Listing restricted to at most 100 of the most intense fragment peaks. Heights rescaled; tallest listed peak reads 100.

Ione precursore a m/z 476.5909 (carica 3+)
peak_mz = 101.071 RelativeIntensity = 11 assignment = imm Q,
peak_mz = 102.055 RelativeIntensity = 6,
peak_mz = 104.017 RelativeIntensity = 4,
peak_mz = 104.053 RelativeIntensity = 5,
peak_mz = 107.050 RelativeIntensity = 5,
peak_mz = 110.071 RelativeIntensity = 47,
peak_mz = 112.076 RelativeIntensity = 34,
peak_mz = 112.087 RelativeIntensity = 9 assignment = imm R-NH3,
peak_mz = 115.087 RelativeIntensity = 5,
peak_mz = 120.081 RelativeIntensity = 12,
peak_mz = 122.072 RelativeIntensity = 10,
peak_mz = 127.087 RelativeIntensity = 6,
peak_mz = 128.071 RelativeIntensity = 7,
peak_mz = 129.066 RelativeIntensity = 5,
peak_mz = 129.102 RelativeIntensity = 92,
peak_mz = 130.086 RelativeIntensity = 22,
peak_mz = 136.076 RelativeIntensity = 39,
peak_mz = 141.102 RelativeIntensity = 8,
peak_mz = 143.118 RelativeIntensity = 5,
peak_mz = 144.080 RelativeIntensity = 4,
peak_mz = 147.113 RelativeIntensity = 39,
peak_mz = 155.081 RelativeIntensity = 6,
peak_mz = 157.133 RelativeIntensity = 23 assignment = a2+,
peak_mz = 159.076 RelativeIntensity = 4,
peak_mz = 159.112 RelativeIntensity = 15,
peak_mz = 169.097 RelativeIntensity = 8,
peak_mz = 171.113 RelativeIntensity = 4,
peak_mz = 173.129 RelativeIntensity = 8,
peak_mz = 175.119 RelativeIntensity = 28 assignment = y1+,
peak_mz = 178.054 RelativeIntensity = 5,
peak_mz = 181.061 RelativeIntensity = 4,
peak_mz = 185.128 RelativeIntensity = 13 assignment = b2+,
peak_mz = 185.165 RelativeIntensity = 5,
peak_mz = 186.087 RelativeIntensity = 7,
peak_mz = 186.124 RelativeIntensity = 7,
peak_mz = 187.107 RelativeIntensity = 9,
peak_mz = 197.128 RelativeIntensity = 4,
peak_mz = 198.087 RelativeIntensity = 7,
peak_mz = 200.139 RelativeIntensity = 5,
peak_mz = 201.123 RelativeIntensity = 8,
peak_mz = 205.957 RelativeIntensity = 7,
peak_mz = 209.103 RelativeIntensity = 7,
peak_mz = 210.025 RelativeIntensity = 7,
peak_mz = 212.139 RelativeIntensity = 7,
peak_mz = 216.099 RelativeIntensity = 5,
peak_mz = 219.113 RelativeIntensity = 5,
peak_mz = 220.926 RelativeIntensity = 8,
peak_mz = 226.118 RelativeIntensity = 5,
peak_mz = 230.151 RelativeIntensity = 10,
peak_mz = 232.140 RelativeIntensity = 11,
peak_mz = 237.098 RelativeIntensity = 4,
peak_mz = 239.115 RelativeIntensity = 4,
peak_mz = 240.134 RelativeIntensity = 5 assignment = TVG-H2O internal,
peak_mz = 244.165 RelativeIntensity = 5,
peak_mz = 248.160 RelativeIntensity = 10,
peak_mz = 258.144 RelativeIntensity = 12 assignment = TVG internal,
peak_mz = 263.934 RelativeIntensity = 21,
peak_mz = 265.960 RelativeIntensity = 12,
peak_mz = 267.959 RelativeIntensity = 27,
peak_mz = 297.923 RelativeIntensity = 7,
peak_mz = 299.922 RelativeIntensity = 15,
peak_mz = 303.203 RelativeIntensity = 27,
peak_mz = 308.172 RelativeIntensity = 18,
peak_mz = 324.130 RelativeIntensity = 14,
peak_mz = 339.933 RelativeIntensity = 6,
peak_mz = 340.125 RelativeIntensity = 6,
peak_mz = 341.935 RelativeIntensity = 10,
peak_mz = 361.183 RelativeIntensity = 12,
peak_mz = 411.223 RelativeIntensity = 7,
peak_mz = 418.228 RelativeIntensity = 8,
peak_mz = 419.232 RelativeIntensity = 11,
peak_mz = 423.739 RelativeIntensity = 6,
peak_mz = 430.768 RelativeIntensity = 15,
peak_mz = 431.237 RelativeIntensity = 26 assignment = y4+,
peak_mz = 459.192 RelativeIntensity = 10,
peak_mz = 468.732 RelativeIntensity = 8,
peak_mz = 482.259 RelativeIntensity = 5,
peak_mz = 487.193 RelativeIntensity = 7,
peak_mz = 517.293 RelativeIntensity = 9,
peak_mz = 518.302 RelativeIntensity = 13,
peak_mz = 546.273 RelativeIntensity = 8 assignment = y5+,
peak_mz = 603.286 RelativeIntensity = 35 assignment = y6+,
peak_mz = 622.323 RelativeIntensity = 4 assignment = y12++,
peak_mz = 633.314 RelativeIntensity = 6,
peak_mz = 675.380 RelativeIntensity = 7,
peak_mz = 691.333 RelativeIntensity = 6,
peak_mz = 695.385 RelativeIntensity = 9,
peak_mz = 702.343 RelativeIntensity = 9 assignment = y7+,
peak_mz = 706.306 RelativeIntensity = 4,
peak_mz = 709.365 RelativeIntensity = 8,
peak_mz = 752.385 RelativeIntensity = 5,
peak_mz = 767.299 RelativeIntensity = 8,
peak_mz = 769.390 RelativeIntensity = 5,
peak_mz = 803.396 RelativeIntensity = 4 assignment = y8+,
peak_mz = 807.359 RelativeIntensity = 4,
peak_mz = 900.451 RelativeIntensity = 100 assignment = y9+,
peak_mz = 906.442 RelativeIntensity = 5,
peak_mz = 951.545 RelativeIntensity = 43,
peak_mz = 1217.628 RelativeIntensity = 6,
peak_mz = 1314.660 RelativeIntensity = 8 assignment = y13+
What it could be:
1) LANTKPTVGDGQAR | 99%
PTMs: none
Formula: C59H102N20O21
Calculated monoisotopic mass: 1426.7528 Da
Explained intensity: 24%
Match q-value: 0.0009
Protein: Poly(ADP-ribose) glycohydrolase (Parg, O88622)
Protein's organism: Mus musculus

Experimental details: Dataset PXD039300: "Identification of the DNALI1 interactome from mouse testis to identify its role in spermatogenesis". The specimen is from Mus musculus. The sample: material: testis; genotype: wild type; treatment: anti-DNALI1 immunoprecipitation; extract: anti-DNALI1 immunoprecipitate; method: Orbitrap Fusion HCD DDA. The digesting enzyme was trypsin. Multiply charged fragments may be listed at their singly charged m/z, since the data were charge-deconvoluted.